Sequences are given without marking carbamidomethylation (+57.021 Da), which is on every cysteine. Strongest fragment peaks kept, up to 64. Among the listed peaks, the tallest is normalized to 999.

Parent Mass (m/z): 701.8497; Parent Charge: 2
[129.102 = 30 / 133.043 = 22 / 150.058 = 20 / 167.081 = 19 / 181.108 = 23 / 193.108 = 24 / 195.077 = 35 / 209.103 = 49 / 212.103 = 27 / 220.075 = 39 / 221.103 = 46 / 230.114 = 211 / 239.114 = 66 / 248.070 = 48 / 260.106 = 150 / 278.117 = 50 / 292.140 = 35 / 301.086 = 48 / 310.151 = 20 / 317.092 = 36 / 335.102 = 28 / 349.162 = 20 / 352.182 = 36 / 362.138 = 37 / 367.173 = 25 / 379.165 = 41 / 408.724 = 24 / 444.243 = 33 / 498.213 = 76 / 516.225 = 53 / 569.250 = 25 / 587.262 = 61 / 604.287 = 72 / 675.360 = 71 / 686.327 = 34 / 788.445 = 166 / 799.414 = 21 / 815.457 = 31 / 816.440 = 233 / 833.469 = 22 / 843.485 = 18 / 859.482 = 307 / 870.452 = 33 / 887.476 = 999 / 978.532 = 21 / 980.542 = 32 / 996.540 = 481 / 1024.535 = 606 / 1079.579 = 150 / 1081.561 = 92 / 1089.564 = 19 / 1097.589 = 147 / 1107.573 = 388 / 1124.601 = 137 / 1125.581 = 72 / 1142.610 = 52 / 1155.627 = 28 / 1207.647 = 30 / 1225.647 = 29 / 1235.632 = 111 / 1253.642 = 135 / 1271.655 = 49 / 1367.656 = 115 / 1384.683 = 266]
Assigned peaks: 133.043 -> a1; 150.058 -> y1; 181.108 -> int. AH-CO; 209.103 -> int. AH; 212.103 -> int. TQ-H2O; 220.075 -> a2; 221.103 -> int. HT-H2O; 230.114 -> int. TQ; 239.114 -> int. HT; 248.070 -> b2; 260.106 -> y2-H2O; 278.117 -> y2; 292.140 -> int. AHT-H2O; 310.151 -> int. AHT; 317.092 -> b3-H2O; 335.102 -> b3; 349.162 -> int. HTQ-H2O; 352.182 -> b6 2+; 362.138 -> y3-NH3; 367.173 -> int. HTQ; 379.165 -> y3; 408.724 -> b7 2+; 444.243 -> b8 2+; 498.213 -> y4-H2O; 516.225 -> y4; 569.250 -> y5-H2O; 587.262 -> y5; 604.287 -> b5; 686.327 -> b6-NH3; 788.445 -> a7; 799.414 -> y7; 816.440 -> b7; 859.482 -> a8; 870.452 -> b8-NH3; 887.476 -> b8; 996.540 -> a9; 1024.535 -> b9; 1097.589 -> a10; 1107.573 -> b10-H2O; 1125.581 -> b10; 1155.627 -> y10; 1225.647 -> y11-NH3; 1235.632 -> b11-H2O; 1253.642 -> b11
Interpretation: CSSIRVIAHTQM
Estimated probability: 0.99
Chemical formula: C57H99N19O18S2 | Calculated mass: 1401.6857 Da | Error: -0.6 ppm | Bonds covered: 9 of 11 | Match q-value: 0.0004 | Termini: one end was not made by the enzyme

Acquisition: Organism(s): Caenorhabditis elegans. Sample conditions: strain: syp-4::ha(ie29); gfp::cosa-1(meIs8); genotype: HA-tagged SYP-4, GFP-tagged COSA-1; material: meiotic nuclei from germline; time: young adult (48 hours after L1); medium: peptone-enriched nematode growth medium with E. coli OP50; treatment: bait: anti-HA antibody (SYP-4::HA); extract: anti-HA immunoprecipitation, in-gel digestion. Digested with chymotrypsin.